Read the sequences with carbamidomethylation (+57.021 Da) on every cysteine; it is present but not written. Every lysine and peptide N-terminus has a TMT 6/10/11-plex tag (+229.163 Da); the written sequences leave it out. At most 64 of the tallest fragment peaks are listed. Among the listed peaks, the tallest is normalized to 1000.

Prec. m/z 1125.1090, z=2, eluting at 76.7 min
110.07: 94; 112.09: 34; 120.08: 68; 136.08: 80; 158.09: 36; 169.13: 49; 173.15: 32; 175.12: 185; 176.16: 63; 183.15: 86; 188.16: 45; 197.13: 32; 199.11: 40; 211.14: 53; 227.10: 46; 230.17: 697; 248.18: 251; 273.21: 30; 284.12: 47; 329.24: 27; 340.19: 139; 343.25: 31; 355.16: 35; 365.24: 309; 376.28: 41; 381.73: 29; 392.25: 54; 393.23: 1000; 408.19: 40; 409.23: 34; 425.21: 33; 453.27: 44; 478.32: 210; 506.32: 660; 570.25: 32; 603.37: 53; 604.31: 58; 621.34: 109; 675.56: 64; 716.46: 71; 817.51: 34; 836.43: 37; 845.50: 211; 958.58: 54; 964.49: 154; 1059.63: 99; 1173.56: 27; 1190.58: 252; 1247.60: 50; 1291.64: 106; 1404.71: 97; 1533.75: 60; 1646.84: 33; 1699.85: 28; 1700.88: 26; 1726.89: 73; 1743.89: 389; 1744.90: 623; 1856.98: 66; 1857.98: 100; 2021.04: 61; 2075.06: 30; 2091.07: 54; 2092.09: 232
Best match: YLPLEITPEGASQPVYSR
Chance of being right: 99%
PTMs: only the fixed ones
Precursor mass error: +4.1 ppm
Bonds covered: 12 of 17
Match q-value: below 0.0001
Protein match: Peptidyl-prolyl cis-trans isomerase (Synpcc7942_0653, Q31QI4)
Residues: 140-157
Peak labels: y1 = 175.12; y3 = 425.21; y5 = 621.34; y7 = 836.43; y9 = 964.49; y11 = 1190.58; y12 = 1291.64; y13 = 1404.71; y14 = 1533.75; y15 = 1646.84; y16 = 1743.89; y17 = 1856.98; b1 = 393.23; b2 = 506.32; b3 = 603.37; b4 = 716.46; b5 = 845.50; b6 = 958.58; b7 = 1059.63; y1-NH3 = 158.09; y3-NH3 = 408.19; y5-NH3 = 604.31; y11-NH3 = 1173.56; a1 = 365.24; a2 = 478.32; a5 = 817.51; int. PV-CO = 169.13; int. LP-CO = 183.15; int. PV = 197.13; int. TP = 199.11; int. LP = 211.14; int. PE = 227.10; int. PEG = 284.12; int. PLE = 340.19; int. PEGA = 355.16; int. LPLE = 453.27; int. PEGASQ = 570.25; Imm-R-NH3 = 112.09; Imm-Y = 136.08; intact tag = 230.17; y16 iso1 = 1744.90; y17 iso1 = 1857.98

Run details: The sample under study is from Synechococcus elongatus PCC 7942 = FACHB-805. Experimental condition: strain: PCC 7942; method: TMT labelling, nanoLC-MS/MS Q Exactive HF-X, HCD DDA; mixed conditions: uninduced, 2 h induced, 4 h induced degron system (3 replicates each). The protease here was trypsin.